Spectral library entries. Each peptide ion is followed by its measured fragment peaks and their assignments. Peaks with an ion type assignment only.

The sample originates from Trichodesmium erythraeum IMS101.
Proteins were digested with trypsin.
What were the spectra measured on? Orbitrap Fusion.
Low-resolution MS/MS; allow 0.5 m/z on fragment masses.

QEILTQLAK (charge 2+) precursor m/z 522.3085
[
(147.07,55) y1
(218.09,34) y2
(230.03,60) a2
(240.05,71) b2-H2O
(258.03,29) b2
(331.16,50) y3
(343.12,54) a3
(353.10,27) b3-H2O
(354.08,31) b3-NH3
(459.16,38) y4
(513.25,39) prec-H2O++
(560.20,100) y5
(561.30,42) y5 M+1
(567.22,30) b5-H2O
(673.38,100) y6
(674.28,33) y6 M+1
(695.31,37) b6-H2O
(786.38,84) y7
]
How sure: almost certain, 99%

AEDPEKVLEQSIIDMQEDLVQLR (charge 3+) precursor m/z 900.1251
[
(173.04,21) a2
(175.04,46) y1
(288.12,43) y2
(316.02,36) b3
(398.18,32) y3-H2O
(416.19,68) y3
(498.17,29) y4-NH3
(515.28,52) y4
(613.72,24) b11++
(628.34,65) y5
(670.22,21) b6 or b12++
(743.32,100) y6
(744.40,46) y6 M+1
(751.31,26) b7-H2O
(769.34,27) b7
(872.34,85) y7
(873.36,33) y7 M+1
(882.29,37) b8
(982.53,20) y8-H2O
(983.40,32) y8-NH3 or a9
(1000.41,64) y8
(1001.46,31) y8 M+1
(1092.57,29) b19++
(1131.53,40) y9
(1139.45,36) b10
(1246.47,94) y10
(1247.53,75) y10 M+1
(1359.66,61) y11
(1360.69,41) y11 M+1
]
How sure: almost certain, 99%

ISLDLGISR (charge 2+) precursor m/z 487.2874
[
(157.02,4) y1-H2O
(173.08,41) a2
(175.00,13) y1
(183.10,6) b2-H2O
(201.02,36) b2
(245.06,6) y2-NH3
(262.10,9) y2
(286.11,6) a3
(296.07,4) b3-H2O
(375.16,8) y3
(411.17,3) b4-H2O
(415.09,6) y4-NH3
(429.11,5) b4
(432.15,44) y4
(433.14,10) y4 M+1
(527.16,5) y5-H2O
(528.20,6) y5-NH3
(545.23,100) y5
(642.32,4) y6-H2O
(660.30,61) y6
(661.26,21) y6 M+1
(773.36,69) y7
(774.30,25) y7 M+1
(842.35,7) y8-H2O
(860.34,83) y8
]
How sure: almost certain, 99%

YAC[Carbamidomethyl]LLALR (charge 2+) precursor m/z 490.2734
[
(156.97,12) y1-H2O
(158.02,23) y1-NH3
(175.05,58) y1
(207.08,61) a2
(235.03,26) b2
(271.04,15) y2-NH3
(288.19,16) y2
(359.16,28) y3
(395.10,19) b3
(472.20,73) y4
(473.18,23) y4 M+1
(585.29,64) y5
(593.25,12) a5
(745.34,100) y6
(746.38,42) y6 M+1
(816.37,60) y7
(817.36,31) y7 M+1
]
How sure: almost certain, 99%

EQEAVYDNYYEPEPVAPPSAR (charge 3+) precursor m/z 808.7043
[
(136.06,41) Y immonium
(240.03,16) b2-H2O
(264.08,10) y5++
(369.10,18) b3-H2O
(387.12,10) b3
(397.67,19) y8++
(430.13,19) y4
(440.14,24) b4-H2O
(511.18,14) y10++
(527.17,44) y5
(539.15,17) b5-H2O
(557.14,12) b5
(598.22,62) y6
(599.26,21) y6 M+1
(697.22,32) y7
(702.85,12) b11++
(794.38,100) y8
(923.39,12) y9
(1020.34,58) y10
(1021.44,35) y10 M+1
(1095.34,13) b9-NH3
(1132.43,10) y11-NH3
(1312.65,10) y12
]
How sure: almost certain, 99%